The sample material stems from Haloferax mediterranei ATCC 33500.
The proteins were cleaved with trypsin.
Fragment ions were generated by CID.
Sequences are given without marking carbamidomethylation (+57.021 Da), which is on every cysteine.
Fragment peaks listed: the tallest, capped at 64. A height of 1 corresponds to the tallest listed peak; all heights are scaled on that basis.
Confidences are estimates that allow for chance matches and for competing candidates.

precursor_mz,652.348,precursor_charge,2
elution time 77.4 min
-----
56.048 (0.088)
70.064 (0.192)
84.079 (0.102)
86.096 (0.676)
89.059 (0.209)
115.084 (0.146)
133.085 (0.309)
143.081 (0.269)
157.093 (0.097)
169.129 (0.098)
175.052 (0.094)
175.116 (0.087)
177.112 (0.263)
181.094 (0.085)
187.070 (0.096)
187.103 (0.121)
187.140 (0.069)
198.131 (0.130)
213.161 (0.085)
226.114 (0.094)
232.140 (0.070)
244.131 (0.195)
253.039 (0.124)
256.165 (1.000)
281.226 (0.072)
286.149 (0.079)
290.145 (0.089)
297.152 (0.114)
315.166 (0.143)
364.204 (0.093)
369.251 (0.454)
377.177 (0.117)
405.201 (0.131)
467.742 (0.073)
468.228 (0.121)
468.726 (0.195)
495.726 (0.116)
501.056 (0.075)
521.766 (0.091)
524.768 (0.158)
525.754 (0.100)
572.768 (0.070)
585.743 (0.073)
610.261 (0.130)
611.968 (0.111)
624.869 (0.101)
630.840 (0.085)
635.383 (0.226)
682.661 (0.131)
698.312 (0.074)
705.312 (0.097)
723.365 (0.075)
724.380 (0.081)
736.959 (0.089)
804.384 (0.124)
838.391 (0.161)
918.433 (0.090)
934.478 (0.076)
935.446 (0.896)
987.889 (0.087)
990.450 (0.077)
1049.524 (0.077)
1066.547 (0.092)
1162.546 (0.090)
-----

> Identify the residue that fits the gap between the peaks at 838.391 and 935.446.
Measured gap 97.055 versus residue mass 97.053: a match to proline (P).

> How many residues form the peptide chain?
11 residues long.

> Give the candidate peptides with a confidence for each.
[Carbamyl]-VILPDAPWHGR [probable]

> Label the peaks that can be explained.
y1 at 175.116 | y2 at 232.140 | y6 at 723.365 | y7 at 838.391 | y8 at 935.446 | y8 2+ at 468.228 | y9 2+ at 524.768 | b1 at 143.081 | b2 at 256.165 | b3 at 369.251 | int(DA) at 187.070 | immonium P at 70.064 | immonium L/I at 86.096

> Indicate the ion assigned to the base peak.
Peak m/z 256.165 -> b2: the first 2 residues (VI), charge 1+.

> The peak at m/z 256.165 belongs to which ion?
For m/z 256.165, the assignment is b2: the first 2 residues (VI), charge 1+.

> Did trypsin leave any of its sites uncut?
None were missed.

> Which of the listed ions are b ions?
b1, b2 and b3.